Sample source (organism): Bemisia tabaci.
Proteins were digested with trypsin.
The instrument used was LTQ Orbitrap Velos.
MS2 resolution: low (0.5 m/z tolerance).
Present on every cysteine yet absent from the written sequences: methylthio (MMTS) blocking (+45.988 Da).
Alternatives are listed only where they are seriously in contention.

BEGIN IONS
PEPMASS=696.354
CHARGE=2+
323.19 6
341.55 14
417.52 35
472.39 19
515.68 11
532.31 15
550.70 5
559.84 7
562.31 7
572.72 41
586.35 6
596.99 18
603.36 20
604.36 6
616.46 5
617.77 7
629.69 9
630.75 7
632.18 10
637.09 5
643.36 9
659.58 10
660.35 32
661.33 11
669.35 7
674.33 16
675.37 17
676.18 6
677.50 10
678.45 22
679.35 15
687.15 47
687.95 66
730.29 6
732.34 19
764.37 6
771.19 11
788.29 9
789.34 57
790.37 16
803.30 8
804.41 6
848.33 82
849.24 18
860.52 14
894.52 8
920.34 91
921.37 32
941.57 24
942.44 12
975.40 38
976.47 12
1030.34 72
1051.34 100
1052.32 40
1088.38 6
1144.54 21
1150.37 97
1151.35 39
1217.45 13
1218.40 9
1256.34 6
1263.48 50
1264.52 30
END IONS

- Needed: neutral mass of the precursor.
  The m/z less the proton mass (1.00728), all multiplied by 2, is 1390.693 Da.

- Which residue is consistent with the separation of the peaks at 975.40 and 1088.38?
  Between the peaks lies a gap of 112.98, matching leucine or isoleucine (L/I), for which the residue mass is 113.08.

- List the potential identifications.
  KLVMMEQDLER 99%

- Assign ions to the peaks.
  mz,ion
532.31,y4
660.35,y5
789.34,y6
920.34,y7
1051.34,y8
1150.37,y9
1263.48,y10
632.18,y10^2+
472.39,b4
603.36,b5
732.34,b6
860.52,b7
975.40,b8
1088.38,b9
1217.45,b10
643.36,y5-NH3
323.19,b3-H2O
586.35,b5-NH3
687.15,precursor-H2O^2+
604.36,b5 M+1
661.33,y5 M+1
790.37,y6 M+1
921.37,y7 M+1
976.47,b8 M+1
1052.32,y8 M+1
1151.35,y9 M+1
1218.40,b10 M+1
1264.52,y10 M+1

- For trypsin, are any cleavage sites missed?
  The peptide has 1, after K1.

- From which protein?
  Tropomyosin (BEMITA_LOCUS3840, A0A9P0C3N4), residues 275 to 285.

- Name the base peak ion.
  That's y8 at m/z 1051.34, in other words the last 8 residues (MMEQDLER), charge 1+.

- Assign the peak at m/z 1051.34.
  You are looking at y8 at m/z 1051.34, which corresponds to the last 8 residues (MMEQDLER), charge 1+.